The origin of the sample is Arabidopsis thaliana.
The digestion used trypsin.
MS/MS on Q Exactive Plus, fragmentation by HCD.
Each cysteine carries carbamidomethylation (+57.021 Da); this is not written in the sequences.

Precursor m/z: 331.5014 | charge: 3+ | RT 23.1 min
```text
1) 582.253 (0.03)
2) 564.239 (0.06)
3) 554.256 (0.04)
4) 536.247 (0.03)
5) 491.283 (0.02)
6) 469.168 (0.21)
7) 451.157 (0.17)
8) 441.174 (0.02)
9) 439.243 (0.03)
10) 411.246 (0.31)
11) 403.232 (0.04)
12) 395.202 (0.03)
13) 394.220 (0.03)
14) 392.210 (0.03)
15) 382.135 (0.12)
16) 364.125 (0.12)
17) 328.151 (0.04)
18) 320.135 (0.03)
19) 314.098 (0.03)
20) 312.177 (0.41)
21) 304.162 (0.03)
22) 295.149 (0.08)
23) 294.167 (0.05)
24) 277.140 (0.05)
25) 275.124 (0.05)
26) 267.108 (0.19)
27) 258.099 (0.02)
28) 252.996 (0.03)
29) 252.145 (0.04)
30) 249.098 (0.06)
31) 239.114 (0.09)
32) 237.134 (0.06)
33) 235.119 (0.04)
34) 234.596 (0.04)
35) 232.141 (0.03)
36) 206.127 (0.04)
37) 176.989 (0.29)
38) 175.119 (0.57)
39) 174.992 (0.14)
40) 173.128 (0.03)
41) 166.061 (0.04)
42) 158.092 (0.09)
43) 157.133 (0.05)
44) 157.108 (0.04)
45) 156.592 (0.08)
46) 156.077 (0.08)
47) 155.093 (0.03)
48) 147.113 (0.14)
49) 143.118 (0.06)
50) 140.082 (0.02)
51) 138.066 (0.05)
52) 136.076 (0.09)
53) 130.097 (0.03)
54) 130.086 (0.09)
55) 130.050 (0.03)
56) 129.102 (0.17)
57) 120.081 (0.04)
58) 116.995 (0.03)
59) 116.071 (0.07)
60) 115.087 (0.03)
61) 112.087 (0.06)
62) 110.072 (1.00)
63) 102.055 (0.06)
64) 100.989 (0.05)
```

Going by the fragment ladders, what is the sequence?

The neutral mass is 991.482 Da for the 3+ precursor at m/z 331.5014.

Beginning at water plus a proton (19.018), read the y ions from the C-terminus:
y1 175.119: +156.101 = R
y2 312.177: +137.058 = H
y3 411.246: +99.069 = V
From the last y ion up to MH+: 581.24 = a gap of unknown composition

The b-ion series, read from the N-terminus, with a start of 1.007 (one proton):
b2 267.108: +266.101 = a gap that could be E + H
b3 382.135: +115.027 = D
b4 469.168: +87.033 = S
b5 582.253: +113.085 = L/I
Between the last b ion and the whole peptide (MH+ - H2O): 392.23 = a gap of unknown composition

Reading, N- to C-terminus: <gap 266.101>DSLVHR (unresolved stretches are given as masses). I and L are not distinguished.

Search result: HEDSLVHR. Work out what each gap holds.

266.101 = HE (calculated 266.102)
Total: 991.484 Da calculated, 991.482 Da from the precursor.

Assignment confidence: 0.99
Peak labels: 102.055 [immonium E], 110.072 [immonium H], 112.087 [immonium R-NH3], 156.592 [y2++], 157.108 [y1-H2O+], 158.092 [y1-NH3+], 175.119 [y1+], 206.127 [y3++], 237.134 [internal-VH], 239.114 [a2+], 249.098 [b2-H2O+], 267.108 [b2+], 294.167 [y2-H2O+], 295.149 [y2-NH3+], 312.177 [y2+], 364.125 [b3-H2O+], 382.135 [b3+], 394.220 [y3-NH3+], 411.246 [y3+], 441.174 [a4+], 451.157 [b4-H2O+], 469.168 [b4+], 554.256 [a5+], 564.239 [b5-H2O+], 582.253 [b5+]